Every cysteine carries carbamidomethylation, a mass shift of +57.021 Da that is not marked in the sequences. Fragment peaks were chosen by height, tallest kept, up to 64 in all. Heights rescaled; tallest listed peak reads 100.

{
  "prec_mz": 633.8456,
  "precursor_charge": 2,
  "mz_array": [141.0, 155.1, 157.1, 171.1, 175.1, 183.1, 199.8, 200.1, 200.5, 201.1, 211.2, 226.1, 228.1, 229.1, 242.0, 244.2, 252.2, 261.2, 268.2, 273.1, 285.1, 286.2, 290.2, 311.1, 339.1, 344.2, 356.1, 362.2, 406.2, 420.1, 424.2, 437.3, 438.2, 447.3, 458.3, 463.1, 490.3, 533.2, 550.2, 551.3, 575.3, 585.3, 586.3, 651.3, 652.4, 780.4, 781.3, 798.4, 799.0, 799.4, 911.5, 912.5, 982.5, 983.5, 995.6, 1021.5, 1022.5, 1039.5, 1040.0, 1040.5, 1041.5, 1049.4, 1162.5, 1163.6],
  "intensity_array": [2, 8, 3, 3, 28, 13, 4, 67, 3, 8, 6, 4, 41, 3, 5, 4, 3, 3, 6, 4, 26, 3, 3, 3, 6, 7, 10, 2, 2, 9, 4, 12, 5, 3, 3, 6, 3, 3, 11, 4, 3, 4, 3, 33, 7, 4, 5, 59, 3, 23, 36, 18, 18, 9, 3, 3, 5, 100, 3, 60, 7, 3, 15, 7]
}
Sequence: NLGALFTIFDR
Certainty: 99%
Calculated mass: 1265.6768 Da | Matched intensity: 69% | Protein's organism: Trichodesmium erythraeum | Neutral mass: 1265.677 Da
Labelled peaks: 175.1 is y1, 290.2 is y2, 437.3 is y3, 550.2 is y4, 651.3 is y5, 798.4 is y6, 911.5 is y7, 982.5 is y8, 1039.5 is y9, 228.1 is b2, 285.1 is b3, 356.1 is b4, 157.1 is y1-H2O, 273.1 is y2-NH3, 420.1 is y3-NH3, 533.2 is y4-NH3, 780.4 is y6-H2O, 781.3 is y6-NH3, 1021.5 is y9-H2O, 1022.5 is y9-NH3, 211.2 is b2-NH3, 268.2 is b3-NH3, 339.1 is b4-NH3, 200.1 is a2, 551.3 is y4 M+1, 652.4 is y5 M+1, 912.5 is y7 M+1, 983.5 is y8 M+1

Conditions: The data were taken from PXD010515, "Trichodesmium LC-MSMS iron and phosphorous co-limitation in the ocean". Taxon: Trichodesmium erythraeum IMS101. Recorded for this sample: strain: IMS101. The digest was prepared with trypsin. Acquisition was done on Orbitrap Fusion. Fragments were measured at unit resolution, so match them within 0.5 m/z.